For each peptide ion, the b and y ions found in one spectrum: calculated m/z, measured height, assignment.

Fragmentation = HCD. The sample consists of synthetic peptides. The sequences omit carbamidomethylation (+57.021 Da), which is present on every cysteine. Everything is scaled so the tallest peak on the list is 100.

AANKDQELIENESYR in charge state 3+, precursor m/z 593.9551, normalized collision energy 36
143.08 21 b2
175.12 28 y1
338.18 15 y2
379.18 8 b7++
385.22 5 b4
425.21 29 y3
500.25 11 b5
554.26 22 y4
628.30 13 b6
668.30 69 y5
757.35 62 b7
797.34 100 y6
870.43 30 b8
910.43 55 y7
1023.51 8 y8

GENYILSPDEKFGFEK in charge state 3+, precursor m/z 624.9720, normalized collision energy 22
187.07 20 b2
301.11 16 b3
442.73 3 y7++
464.18 19 b4
548.77 21 y9++
577.26 14 b5
592.29 48 y10++
627.31 1 y5
648.83 100 y11++
690.35 5 b6
705.37 90 y12++
777.38 1 b7
786.90 36 y13++
843.92 64 y14++
884.45 1 y7
1096.53 3 y9
1183.56 2 y10
1296.65 1 y11

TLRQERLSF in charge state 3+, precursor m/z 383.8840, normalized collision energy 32
166.09 34 y1
186.12 1 b3++
215.14 3 b2
253.12 10 y2
366.20 1 y3
371.24 3 b3
392.72 44 b6++
449.27 7 b7++
468.26 57 y7++
492.78 25 b8++
499.30 2 b4
522.30 6 y4
524.80 100 y8++
628.34 4 b5
651.35 5 y5
779.40 8 y6

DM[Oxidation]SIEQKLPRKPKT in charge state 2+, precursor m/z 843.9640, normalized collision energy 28
263.07 16 b2
345.21 21 y3
350.10 19 b3
463.19 6 b4
473.31 10 y4
548.35 8 y9++
592.23 13 b5
612.87 10 y10++
629.41 6 y5
712.93 20 y12++
720.29 9 b6
726.46 100 y6
784.43 46 b13++
786.45 49 y13++
839.55 44 y7
848.38 9 b7
961.47 37 b8
967.64 22 y8
1095.70 21 y9
1224.74 18 y10

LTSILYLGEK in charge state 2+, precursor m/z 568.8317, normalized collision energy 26
147.11 9 y1
215.14 67 b2
302.17 6 b3
333.18 10 y3
415.26 7 b4
446.26 9 y4
461.77 3 y8++
512.29 12 y9++
528.34 1 b5
609.32 32 y5
722.41 52 y6
835.49 18 y7
922.52 100 y8
1023.57 21 y9

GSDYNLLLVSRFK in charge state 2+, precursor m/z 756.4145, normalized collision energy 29
145.06 2 b2
147.11 7 y1
260.09 17 b3
294.18 9 y2
423.15 6 b4
431.78 1 y7++
450.28 10 y3
488.32 3 y8++
537.19 10 b5
537.31 55 y4
545.34 10 y9++
609.83 1 b11++
626.87 34 y10++
636.38 63 y5
650.28 23 b6
683.36 1 b12++
684.39 12 y11++
727.90 5 y12++
749.47 100 y6
763.36 14 b7
862.55 82 y7
876.45 7 b8
975.63 25 y8
1062.55 1 b10
1089.68 23 y9
1218.65 5 b11
1252.74 3 y10
1365.72 3 b12
1367.77 1 y11

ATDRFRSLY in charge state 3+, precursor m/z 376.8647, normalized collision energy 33
173.09 5 b2
182.08 68 y1
295.17 5 y2
374.20 22 b6++
382.20 7 y3
417.71 26 b7++
421.24 39 y6++
444.22 2 b4
474.26 4 b8++
478.75 33 y7++
529.27 100 y8++
538.30 11 y4
685.37 12 y5

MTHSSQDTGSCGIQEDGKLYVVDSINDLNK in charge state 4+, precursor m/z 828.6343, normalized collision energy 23
147.11 11 y1
261.16 20 y2
374.24 11 y3
459.73 11 y8++
489.27 11 y4
509.26 14 y9++
603.31 34 y5
625.23 23 b12++
787.30 12 b7
798.69 11 b22+++
803.43 48 y7
846.94 10 y15++
911.47 29 y16++
918.45 100 y8
960.40 15 b18++
975.49 53 y17++
1016.94 24 b19++
1017.52 46 y9
1032.41 19 b10
1060.55 11 y19++
1098.47 22 b20++
1116.59 28 y10
1148.00 29 b21++
1192.44 12 b11
1212.59 10 y22++
1249.46 23 b12
1362.54 20 b13

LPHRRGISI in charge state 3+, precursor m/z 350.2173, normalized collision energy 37
110.07 55 imm H
132.10 50 y1
211.14 11 b2
219.13 41 y2
330.71 8 b5++
348.20 3 b3
359.22 44 b6++
389.24 28 y4
415.76 7 b7++
419.75 36 y7++
459.28 16 b8++
468.28 100 y8++
545.34 18 y5
717.43 5 b6
838.50 2 y7

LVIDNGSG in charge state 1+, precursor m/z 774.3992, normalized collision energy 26
163.07 3 y2
213.16 100 b2
220.09 6 y3
326.24 21 b3
334.14 26 y4
441.27 39 b4
449.16 42 y5
555.31 26 b5
562.25 78 y6
612.34 25 b6
661.32 4 y7
699.37 13 b7

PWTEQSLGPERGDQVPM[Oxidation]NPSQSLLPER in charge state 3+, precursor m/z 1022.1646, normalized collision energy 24
175.12 11 y1
284.14 26 b2
385.19 10 b3
401.21 32 y3
513.78 7 y9++
514.30 8 y4
642.29 6 b5
692.85 100 y12++
714.41 6 y6
727.34 10 b13++
729.32 5 b6
742.38 7 y13++
791.37 20 b14++
840.90 54 b15++
842.40 6 b7
899.43 7 b8
962.95 11 b17++
970.49 6 y17++
1019.97 13 b18++
1026.56 33 y9
1068.49 7 b19++
1083.53 20 y19++
1112.04 44 y20++
1140.60 18 y10
1168.59 13 y21++
1212.10 19 y22++
1276.10 17 b23++
1276.13 17 y23++
1332.64 15 b24++
1340.65 8 y24++
1384.69 44 y12
1391.18 26 y25++
1680.80 25 b15